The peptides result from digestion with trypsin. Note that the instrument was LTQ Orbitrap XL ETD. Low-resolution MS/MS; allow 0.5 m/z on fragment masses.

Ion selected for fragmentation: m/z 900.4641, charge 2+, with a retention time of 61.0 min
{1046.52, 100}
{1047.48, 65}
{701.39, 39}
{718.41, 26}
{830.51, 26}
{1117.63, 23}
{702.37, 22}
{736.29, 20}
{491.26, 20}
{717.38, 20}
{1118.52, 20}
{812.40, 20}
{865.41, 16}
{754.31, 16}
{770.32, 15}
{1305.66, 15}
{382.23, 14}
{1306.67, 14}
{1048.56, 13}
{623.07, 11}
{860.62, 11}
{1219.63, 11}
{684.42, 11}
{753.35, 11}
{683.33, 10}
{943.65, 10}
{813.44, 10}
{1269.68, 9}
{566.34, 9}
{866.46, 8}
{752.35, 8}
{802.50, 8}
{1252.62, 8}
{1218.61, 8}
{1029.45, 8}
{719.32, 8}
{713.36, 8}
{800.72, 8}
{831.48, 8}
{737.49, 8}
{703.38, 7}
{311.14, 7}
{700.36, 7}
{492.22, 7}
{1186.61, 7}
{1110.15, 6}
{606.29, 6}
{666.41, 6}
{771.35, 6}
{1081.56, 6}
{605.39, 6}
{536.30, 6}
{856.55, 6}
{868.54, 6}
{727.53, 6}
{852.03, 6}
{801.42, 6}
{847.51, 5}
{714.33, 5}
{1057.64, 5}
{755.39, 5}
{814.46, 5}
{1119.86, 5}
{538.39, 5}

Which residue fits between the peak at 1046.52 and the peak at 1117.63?
The match is alanine (A): gap 71.11, residue mass 71.04.

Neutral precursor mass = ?
Evaluating 2 × (m/z − 1.00728) gives 1798.914 Da.

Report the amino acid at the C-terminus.
K, that is, lysine.

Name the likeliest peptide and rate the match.
FYALSTAFPTPITNEK [probable]

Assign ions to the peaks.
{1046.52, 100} [y9]
{1047.48, 65} [y9 M+1]
{701.39, 39} [y6]
{718.41, 26} [none]
{830.51, 26} [none]
{1117.63, 23} [y10]
{702.37, 22} [y6 M+1]
{736.29, 20} [b7-H2O]
{491.26, 20} [y4]
{717.38, 20} [none]
{1118.52, 20} [y10 M+1]
{812.40, 20} [none]
{865.41, 16} [none]
{754.31, 16} [b7]
{770.32, 15} [none]
{1305.66, 15} [y12]
{382.23, 14} [b3]
{1306.67, 14} [y12 M+1]
{1048.56, 13} [none]
{623.07, 11} [none]
{860.62, 11} [none]
{1219.63, 11} [none]
{684.42, 11} [y6-NH3]
{753.35, 11} [none]
{683.33, 10} [b6]
{943.65, 10} [none]
{813.44, 10} [none]
{1269.68, 9} [none]
{566.34, 9} [none]
{866.46, 8} [none]
{752.35, 8} [none]
{802.50, 8} [y7]
{1252.62, 8} [none]
{1218.61, 8} [y11]
{1029.45, 8} [y9-NH3]
{719.32, 8} [none]
{713.36, 8} [none]
{800.72, 8} [none]
{831.48, 8} [none]
{737.49, 8} [none]
{703.38, 7} [none]
{311.14, 7} [b2]
{700.36, 7} [none]
{492.22, 7} [y4 M+1]
{1186.61, 7} [none]
{1110.15, 6} [none]
{606.29, 6} [none]
{666.41, 6} [none]
{771.35, 6} [none]
{1081.56, 6} [b10-H2O]
{605.39, 6} [none]
{536.30, 6} [none]
{856.55, 6} [none]
{868.54, 6} [none]
{727.53, 6} [none]
{852.03, 6} [none]
{801.42, 6} [none]
{847.51, 5} [none]
{714.33, 5} [none]
{1057.64, 5} [none]
{755.39, 5} [b7 M+1]
{814.46, 5} [none]
{1119.86, 5} [none]
{538.39, 5} [none]